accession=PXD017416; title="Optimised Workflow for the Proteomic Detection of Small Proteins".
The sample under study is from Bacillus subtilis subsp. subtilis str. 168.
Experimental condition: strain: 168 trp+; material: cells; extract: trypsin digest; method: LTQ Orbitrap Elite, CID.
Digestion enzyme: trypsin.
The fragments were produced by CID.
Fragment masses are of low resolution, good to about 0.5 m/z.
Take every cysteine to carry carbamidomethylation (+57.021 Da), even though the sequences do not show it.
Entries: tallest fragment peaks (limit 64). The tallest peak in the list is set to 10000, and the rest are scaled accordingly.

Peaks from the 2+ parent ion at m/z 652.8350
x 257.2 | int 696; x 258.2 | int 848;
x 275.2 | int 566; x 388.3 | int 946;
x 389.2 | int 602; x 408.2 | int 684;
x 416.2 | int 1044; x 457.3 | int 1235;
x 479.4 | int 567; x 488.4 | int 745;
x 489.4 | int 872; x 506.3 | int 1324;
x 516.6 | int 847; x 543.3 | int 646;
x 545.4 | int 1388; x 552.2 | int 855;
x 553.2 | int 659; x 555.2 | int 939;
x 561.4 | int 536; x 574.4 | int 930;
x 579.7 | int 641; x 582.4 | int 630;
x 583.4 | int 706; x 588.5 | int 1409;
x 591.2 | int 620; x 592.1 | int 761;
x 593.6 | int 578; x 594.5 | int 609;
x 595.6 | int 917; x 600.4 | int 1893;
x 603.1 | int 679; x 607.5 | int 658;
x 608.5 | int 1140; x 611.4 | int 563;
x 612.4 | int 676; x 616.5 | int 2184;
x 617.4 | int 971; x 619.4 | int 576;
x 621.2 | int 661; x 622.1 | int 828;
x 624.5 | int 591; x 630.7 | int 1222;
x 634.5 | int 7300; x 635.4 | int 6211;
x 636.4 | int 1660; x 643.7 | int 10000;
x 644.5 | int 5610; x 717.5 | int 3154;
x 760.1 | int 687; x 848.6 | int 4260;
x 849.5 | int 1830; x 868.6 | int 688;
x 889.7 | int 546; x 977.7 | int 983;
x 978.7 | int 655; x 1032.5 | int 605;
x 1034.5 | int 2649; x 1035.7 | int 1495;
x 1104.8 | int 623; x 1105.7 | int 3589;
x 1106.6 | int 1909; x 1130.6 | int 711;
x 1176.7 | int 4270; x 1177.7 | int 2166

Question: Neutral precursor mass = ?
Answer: Multiplying (m/z − 1.00728) by 2 gives a neutral mass of 1303.655 Da.

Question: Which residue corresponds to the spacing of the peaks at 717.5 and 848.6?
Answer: The step is 131.1; methionine (M) has residue mass 131.0 and matches it.

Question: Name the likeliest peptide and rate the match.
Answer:
1) KAAGEMTAEQLR, confident

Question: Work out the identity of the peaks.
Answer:
* 643.7 = parent-H2O++
* 1176.7 = y11
* 848.6 = y7
* 1105.7 = y10
* 717.5 = y6
* 1034.5 = y9
* 616.5 = y5
* 1177.7 = y11 isotope
* 1106.6 = y10 isotope
* 849.5 = y7 isotope
* 1035.7 = y9 isotope
* 588.5 = b6
* 545.4 = y4
* 457.3 = b5
* 416.2 = y3
* 977.7 = y8
* 617.4 = y5 isotope
* 489.4 = y8++
* 1130.6 = b11
* 978.7 = y8 isotope
* 889.7 = b9

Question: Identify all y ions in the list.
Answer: y3, y4, y5, y6, y7, y8, y9, y10 and y11.

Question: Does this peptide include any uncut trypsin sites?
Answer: 1, C-terminal to K1.

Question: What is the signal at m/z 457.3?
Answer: The signal at m/z 457.3 is annotated b5: the first 5 residues (KAAGE), charge 1+.

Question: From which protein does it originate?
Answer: Uncharacterized protein YxjG (yxjG, P42318), residues 41 to 52 (shared; other genes: 1).